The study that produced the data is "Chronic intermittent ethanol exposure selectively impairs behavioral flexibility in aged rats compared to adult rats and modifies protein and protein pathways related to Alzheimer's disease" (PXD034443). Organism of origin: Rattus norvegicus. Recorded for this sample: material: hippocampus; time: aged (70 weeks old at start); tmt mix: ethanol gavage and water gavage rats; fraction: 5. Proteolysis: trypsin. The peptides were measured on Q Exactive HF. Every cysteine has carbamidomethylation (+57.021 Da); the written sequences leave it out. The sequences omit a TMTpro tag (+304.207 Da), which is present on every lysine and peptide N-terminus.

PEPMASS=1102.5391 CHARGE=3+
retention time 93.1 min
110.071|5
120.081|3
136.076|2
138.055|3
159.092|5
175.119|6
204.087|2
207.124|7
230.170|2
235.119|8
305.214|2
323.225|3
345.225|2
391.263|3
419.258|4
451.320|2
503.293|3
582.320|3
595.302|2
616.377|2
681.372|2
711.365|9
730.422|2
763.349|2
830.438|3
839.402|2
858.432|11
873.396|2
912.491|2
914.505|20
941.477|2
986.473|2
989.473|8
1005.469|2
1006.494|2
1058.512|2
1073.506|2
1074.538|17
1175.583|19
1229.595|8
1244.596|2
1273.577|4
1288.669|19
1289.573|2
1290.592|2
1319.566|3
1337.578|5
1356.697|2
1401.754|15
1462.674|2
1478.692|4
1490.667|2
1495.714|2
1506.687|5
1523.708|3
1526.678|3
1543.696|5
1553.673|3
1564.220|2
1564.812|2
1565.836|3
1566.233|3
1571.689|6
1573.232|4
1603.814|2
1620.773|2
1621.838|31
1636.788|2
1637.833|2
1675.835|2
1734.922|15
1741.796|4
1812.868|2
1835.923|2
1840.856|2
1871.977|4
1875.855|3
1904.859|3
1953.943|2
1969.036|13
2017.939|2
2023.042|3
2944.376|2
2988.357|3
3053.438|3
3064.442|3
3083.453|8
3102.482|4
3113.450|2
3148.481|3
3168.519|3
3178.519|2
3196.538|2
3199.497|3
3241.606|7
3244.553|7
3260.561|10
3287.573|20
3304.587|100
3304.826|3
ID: NYEFM(ox)W(diox)NPHLGYILTCPSNLGTGLR
Assignment confidence: fairly confident, 90%
Modified residues: oxidation on M5 and dioxidation on W6; Cleavages seen: 20 of 24; Protein match: Creatine kinase B-type (Ckb, P07335); Residues: 268-292; Species: Rattus norvegicus; Neutral mass: 3304.595 Da
Marked peaks:
imm. H	110.071
imm. F	120.081
imm. Y	136.076
imm. W	159.092
y1+	175.119
int. PH-CO	207.124
int. PH	235.119
tag ion	305.214
y3+	345.225
a1+	391.263
b1+	419.258
y5+	503.293
b2+	582.320
y6+	616.377
int. PHLGYI	681.372
b3+	711.365
y7+	730.422
a4+	830.438
b4+	858.432
y9+	914.505
b5+	1005.469
y10+	1074.538
y11+	1175.583
b7-CH4SO+	1273.577
y12+	1288.669
b7-H2O+	1319.566
b7+	1337.578
y13+	1401.754
a9+	1543.696
b9-H2O+	1553.673
y14+	1564.812
b9+	1571.689
y15-H2O+	1603.814
b10-CH4SO+	1620.773
y15+	1621.838
y16+	1734.922
b11+	1741.796
b12-CH4SO+	1840.856
y17+	1871.977
b12+	1904.859
b13-CH4SO+	1953.943
y18+	1969.036
b13+	2017.939
b22-NH3+	2944.376